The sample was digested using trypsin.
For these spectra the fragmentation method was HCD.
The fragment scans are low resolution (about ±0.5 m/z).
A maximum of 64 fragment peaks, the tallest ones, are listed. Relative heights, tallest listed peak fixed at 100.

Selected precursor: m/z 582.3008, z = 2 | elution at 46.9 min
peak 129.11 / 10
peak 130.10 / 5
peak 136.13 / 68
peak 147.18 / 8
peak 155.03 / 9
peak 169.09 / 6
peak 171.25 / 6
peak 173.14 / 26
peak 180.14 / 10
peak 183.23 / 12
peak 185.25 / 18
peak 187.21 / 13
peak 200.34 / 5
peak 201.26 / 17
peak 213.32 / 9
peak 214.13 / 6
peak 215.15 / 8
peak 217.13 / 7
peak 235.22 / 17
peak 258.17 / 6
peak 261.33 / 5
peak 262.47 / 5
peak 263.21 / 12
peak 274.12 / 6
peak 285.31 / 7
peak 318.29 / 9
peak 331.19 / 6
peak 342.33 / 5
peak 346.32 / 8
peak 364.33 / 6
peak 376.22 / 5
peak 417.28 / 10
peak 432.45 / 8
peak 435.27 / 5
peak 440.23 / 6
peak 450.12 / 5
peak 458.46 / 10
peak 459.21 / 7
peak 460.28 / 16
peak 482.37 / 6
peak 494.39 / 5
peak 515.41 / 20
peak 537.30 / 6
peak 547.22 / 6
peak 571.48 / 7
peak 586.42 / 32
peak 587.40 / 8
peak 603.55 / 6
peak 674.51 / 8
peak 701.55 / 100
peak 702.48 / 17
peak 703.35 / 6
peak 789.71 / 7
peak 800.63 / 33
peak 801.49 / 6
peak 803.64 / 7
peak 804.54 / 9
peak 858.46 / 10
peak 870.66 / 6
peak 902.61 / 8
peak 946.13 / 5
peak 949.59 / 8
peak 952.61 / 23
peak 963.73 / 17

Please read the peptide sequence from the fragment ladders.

The precursor at m/z 582.3008 with charge 2+ has a neutral mass of 1162.587 Da.

y ladder, starting at 19.018 for water plus a proton, read from the C-terminus:
y1 147.18: +128.16 = K/Q
y(n) 458.46: +311.28 = a gap (residues unknown)
y(n) 515.41: +56.95 = G
y(n) 586.42: +71.01 = A
y(n) 701.55: +115.13 = D
y(n) 800.63: +99.08 = V
y(n) 963.73: +163.10 = Y
The gap from the last y ion to the whole peptide (MH+) is 199.86, which corresponds to a gap (could be A + E, or L/I + S, or T + V, in either order)

b series, N-terminal residue first, counted from a proton (1.007):
b2 201.26: +200.25 = a gap (could be A + E, or L/I + S, or T + V, in either order)
b3 364.33: +163.07 = Y
b(n) 803.64: +439.31 = a gap (residues unknown)
MH+ minus water minus the last b ion: 341.94 = a gap (could be R + W, in either order)

Given the precursor mass, the b ion at 803.64 and the y ion at 458.46 break bonds that are 97.50 apart: P
Given the precursor mass, the b ion at 803.64 and the y ion at 147.18 break bonds that are 213.78 apart: a gap (could be D + V, or L/I + T, in either order)

These steps get as far as [200.25 Da]YVDAGP[213.78 Da](K/Q), leaving the gaps open.

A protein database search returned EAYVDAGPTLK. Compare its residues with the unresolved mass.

200.25 Da is EA, whose residues add up to 200.080.
213.78 Da is TL, whose residues add up to 214.132.
Whole peptide: calculated 1162.587 Da, measured 1162.587.

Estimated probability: 0.99
Fragment annotation: 701.55: y(7) | 136.13: immonium Y | 800.63: y(8) | 586.42: y(6) | 173.14: a(2) | 515.41: y(5) | 201.26: b(2) | 963.73: y(9) | 702.48: y(7) isotope | 183.23: b(2)-H2O | 458.46: y(4) | 587.40: y(6) isotope | 147.18: y(1) | 346.32: b(3)-H2O | 803.64: b(8) | 482.37: y(9)++ | 801.49: y(8) isotope | 364.33: b(3)